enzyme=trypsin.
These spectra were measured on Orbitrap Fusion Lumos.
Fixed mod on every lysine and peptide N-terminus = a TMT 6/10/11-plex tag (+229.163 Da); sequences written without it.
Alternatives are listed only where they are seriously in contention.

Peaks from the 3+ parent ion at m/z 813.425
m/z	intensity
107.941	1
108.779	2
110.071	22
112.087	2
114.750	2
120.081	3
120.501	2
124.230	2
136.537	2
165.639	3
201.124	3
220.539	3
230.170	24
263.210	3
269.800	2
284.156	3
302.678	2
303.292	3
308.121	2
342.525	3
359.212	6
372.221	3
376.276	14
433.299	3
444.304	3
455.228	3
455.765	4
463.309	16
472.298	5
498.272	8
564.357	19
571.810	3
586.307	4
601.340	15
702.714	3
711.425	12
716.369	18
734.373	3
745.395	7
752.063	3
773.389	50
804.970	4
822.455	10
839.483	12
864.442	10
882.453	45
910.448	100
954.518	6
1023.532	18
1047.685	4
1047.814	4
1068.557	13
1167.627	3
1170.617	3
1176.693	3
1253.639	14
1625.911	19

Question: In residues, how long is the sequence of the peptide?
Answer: Peptide length = 17 residues.

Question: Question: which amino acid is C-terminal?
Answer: The residue is lysine (K).

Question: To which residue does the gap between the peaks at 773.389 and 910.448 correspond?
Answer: Taking the difference yields 137.059, in agreement with histidine (H), residue mass 137.059.

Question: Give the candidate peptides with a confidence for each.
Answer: EIEN(deam)GHIFTVNDQFTSK
Match confidence: 0.99

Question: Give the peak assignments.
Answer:
| m/z | ion |
|---|---|
| 110.071 | imm. H |
| 120.081 | imm. F |
| 201.124 | int TV |
| 230.170 | whole tag |
| 359.212 | b1 |
| 376.276 | y1 |
| 444.304 | a2 |
| 463.309 | y2 |
| 472.298 | b2 |
| 564.357 | y3 |
| 601.340 | b3 |
| 711.425 | y4 |
| 716.369 | b4 |
| 734.373 | b11-NH3(2+) |
| 745.395 | a5 |
| 773.389 | b5 |
| 822.455 | y5-NH3 |
| 839.483 | y5 |
| 882.453 | a6 |
| 910.448 | b6 |
| 954.518 | y6 |
| 1023.532 | b7 |
| 1068.557 | y7 |
| 1167.627 | y8 |
| 1253.639 | b9-H2O |

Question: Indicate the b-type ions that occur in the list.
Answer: b1, b2, b3, b4, b5, b6 and b7.